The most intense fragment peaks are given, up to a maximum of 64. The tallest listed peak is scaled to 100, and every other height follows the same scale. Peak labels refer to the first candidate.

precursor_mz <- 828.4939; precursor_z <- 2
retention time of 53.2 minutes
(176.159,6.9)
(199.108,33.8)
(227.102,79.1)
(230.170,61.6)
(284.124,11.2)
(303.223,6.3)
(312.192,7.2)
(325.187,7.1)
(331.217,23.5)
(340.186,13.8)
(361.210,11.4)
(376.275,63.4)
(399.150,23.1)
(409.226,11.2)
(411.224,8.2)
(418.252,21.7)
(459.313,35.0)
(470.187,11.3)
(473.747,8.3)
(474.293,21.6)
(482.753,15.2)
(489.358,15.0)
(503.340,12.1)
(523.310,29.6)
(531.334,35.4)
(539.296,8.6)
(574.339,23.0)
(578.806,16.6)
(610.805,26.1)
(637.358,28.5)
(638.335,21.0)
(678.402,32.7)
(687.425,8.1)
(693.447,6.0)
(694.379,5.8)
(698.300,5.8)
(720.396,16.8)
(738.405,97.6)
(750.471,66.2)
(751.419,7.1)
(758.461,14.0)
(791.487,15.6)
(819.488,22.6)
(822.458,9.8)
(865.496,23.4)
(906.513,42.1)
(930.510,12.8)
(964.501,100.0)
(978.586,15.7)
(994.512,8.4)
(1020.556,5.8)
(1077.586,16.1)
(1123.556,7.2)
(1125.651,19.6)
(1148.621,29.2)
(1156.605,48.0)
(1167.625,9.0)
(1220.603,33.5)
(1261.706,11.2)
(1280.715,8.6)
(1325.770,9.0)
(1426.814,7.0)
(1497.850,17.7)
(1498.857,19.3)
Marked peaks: 376.275 -> y1 +K(tmt), 489.358 -> y2 +L, 693.447 -> y4 +GF, 750.471 -> y5 +G, 865.496 -> y6 +D, 978.586 -> y7 +I, 1125.651 -> y8 +F, 1325.770 -> y10 +SI, 331.217 -> b1 +(tmt)-T, 418.252 -> b2 +S, 531.334 -> b3 +I, 678.402 -> b4 +F, 791.487 -> b5 +I, 906.513 -> b6 +D, 1020.556 -> b8 +GG, 1167.625 -> b9 +F, 1280.715 -> b10 +L, 303.223 -> a1, 503.340 -> a3, 819.488 -> prec-H2O(2+), 230.170 -> intact tag
Match: (tmt)-TSIFIDGGFLK(tmt) 99%
Modified residues: a TMT 6/10/11-plex tag on the N-terminus and a TMT 6/10/11-plex tag on K11
Elemental formula: C73[13C]8H128N14[15N]2O20
Calculated mass: 1654.9700 Da
Precursor error: +2.0 ppm
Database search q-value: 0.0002
Residues whose order the peaks leave open: none

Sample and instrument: Source species: Oceanidesulfovibrio marinus. Experimental condition: run type: fraction series; strain: CS1; material: cells. Protein digestion was performed with trypsin. The peptide ions were fragmented by HCD; the mass spectrometer was Q Exactive Plus.